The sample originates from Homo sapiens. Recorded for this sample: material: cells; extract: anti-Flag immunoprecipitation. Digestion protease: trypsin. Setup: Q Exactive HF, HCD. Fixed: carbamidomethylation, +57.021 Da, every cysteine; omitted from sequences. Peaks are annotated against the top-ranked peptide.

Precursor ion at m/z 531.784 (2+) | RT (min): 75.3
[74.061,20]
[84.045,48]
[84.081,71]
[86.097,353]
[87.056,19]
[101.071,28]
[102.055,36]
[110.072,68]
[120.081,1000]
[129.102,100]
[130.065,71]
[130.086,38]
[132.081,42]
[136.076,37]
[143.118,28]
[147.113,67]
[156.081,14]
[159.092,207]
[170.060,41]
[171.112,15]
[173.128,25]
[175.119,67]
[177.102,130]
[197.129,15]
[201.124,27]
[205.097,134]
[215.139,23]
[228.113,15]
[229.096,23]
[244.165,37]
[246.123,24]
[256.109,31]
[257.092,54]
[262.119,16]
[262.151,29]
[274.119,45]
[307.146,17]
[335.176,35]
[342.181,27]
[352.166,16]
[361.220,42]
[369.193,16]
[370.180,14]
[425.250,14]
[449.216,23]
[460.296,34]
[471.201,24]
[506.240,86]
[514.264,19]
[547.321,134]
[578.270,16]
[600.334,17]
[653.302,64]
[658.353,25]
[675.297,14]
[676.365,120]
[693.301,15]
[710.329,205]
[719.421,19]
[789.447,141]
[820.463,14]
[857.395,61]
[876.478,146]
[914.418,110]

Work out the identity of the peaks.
[(175.12, "y1 +R"), (262.15, "y2 +S"), (361.22, "y3 +V"), (547.32, "y5 +SV"), (676.37, "y6 +E"), (789.45, "y7 +L"), (876.48, "y8 +S"), (274.12, "b2 +WS"), (658.35, "y6-H2O"), (256.11, "b2-H2O"), (369.19, "b3-H2O"), (246.12, "a2"), (84.05, "imm(E-H2O)"), (86.10, "imm(L/I)"), (102.06, "imm(E)"), (159.09, "imm(W)")]

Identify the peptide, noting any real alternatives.
WSLESVVSR
Probability correct: 0.99
Close rivals: nothing close

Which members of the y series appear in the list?
y1, y2, y3, y5, y6, y7 and y8.

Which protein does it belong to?
Protein ELYS (AHCTF1, Q8WYP5), residues 431 to 439.